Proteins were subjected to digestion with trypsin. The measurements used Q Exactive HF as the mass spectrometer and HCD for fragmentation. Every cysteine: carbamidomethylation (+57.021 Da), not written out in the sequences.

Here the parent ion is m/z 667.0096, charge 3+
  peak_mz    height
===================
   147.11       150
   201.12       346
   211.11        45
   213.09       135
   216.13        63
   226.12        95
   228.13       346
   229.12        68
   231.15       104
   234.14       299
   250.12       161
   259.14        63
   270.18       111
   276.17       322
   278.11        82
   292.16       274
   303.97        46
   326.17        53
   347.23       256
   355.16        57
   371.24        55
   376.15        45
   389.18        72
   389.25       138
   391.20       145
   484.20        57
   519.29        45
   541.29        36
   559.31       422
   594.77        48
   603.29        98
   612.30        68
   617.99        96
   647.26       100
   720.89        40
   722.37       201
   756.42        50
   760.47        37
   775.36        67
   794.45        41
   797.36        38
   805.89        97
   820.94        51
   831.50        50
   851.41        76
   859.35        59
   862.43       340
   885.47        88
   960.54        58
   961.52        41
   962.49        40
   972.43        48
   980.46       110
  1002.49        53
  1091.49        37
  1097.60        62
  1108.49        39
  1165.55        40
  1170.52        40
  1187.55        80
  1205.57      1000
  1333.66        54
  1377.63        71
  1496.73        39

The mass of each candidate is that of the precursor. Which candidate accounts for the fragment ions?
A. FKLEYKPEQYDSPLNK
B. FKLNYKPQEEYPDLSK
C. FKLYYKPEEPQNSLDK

Option B, FKLNYKPQEEYPDLSK. How many b and y ions does each candidate match? 5 for A, 16 for B and 5 for C.

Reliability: 99%
Matched peaks:
y1: 147.11
LS internal: 201.12
PD internal: 213.09
y2-18: 216.13
PQ internal: 226.12
LN internal: 228.13
DL internal: 229.12
y2: 234.14
NY-28 internal: 250.12
b2-17: 259.14
b2: 276.17
NY internal: 278.11
YK internal: 292.16
PDL internal: 326.17
y3: 347.23
PQE internal: 355.16
b3-18: 371.24
YPD internal: 376.15
b3: 389.25
LNY internal: 391.20
PQEE internal: 484.20
KLNY internal: 519.29
y5-18: 541.29
y5: 559.31
y10-17(2+): 594.77
y10(2+): 603.29
y15(3+): 617.99
y6: 722.37
b6: 794.45
y13(2+): 805.89
y7: 851.41
y14(2+): 862.43
y8: 980.46
y9-17: 1091.49
y10-18: 1187.55
y10: 1205.57
y11: 1333.66
y12: 1496.73